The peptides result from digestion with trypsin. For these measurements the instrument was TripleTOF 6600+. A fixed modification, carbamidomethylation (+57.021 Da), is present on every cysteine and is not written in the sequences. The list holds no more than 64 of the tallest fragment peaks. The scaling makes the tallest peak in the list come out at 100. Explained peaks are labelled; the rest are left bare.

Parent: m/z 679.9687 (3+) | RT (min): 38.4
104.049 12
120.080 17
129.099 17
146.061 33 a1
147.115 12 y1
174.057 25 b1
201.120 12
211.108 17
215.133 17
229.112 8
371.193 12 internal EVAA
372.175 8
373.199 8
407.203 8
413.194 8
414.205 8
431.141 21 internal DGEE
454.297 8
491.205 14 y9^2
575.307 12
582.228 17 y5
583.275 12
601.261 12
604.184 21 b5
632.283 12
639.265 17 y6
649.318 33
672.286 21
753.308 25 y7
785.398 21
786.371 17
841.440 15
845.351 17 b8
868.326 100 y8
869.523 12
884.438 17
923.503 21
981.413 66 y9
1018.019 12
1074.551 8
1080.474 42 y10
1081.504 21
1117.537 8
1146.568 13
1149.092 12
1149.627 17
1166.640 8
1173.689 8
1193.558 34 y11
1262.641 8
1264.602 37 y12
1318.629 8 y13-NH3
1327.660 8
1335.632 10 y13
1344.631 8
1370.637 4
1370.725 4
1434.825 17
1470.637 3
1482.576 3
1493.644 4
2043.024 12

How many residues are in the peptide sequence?
19 residues long.

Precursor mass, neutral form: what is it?
That works out to 2036.884 Da: (m/z − 1.00728) × 3.

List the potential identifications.
1. [Acetyl]-MDGEEVAALVIDNGSGMCK	99%

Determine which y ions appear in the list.
y1, y5, y6, y7, y8, y9, y10, y11, y12 and y13.